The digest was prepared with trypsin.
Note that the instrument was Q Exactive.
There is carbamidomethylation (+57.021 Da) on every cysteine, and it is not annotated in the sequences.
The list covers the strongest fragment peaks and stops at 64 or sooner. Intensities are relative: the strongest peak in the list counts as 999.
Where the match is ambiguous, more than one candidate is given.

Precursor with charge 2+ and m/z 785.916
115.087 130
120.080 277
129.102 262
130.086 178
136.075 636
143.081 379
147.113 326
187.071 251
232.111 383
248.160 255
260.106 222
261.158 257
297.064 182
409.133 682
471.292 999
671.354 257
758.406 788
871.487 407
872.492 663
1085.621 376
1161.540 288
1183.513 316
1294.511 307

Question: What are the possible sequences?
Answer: GEVEATIISAEPLNK
Conf.: 99%

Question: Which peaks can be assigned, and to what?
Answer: y1-H2O 129.102, y1-NH3 130.086, y1 147.113, b2 187.071, y2 261.158, y4 471.292, y7 758.406, y8 871.487, y10 1085.621